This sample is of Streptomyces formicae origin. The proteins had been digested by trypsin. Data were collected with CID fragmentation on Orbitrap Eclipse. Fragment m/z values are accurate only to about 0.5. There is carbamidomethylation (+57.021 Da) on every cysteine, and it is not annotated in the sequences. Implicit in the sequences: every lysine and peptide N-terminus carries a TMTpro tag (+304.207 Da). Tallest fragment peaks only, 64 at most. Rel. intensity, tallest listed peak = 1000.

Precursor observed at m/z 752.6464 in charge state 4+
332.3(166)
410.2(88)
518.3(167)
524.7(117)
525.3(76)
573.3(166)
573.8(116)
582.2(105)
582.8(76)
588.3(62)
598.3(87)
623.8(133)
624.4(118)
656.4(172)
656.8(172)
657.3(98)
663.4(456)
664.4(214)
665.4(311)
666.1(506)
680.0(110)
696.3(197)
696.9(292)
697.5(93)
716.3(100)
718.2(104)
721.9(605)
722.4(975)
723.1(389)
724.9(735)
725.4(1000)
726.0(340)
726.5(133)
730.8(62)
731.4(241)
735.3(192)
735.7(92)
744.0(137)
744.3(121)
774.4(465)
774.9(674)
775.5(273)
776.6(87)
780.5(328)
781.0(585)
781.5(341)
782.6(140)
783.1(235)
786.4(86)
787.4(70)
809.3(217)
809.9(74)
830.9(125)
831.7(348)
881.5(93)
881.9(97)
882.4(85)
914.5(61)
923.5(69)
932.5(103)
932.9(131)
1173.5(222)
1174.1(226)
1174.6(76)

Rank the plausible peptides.
AAAPCLADATTLVGDLDGDGRPDK [almost certain, 99%]

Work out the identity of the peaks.
y3++ 332.3, b3 518.3, y7++ 525.3, y14+++ 588.3, y3 663.4, y3 isotope 664.4, b12-H2O++ 721.9, y11++ 724.9, b12++ 730.8, y12++ 774.4, b13++ 780.5, b14++ 809.3, y13++ or y21+++ 830.9, y14++ 881.9, y15++ 932.5, b21++ 1173.5

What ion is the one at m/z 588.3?
Assignment for m/z 588.3: y14+++, i.e. the last 14 residues (TLVGDLDGDGRPDK), charge 3+.

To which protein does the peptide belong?
VCBS repeat-containing protein (KY5_8032c, A0A291QMH7), residues 47 to 70.

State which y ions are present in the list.
y3, y7, y11, y12, y14 and y15.

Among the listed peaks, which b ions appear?
b3, b12, b13, b14 and b21.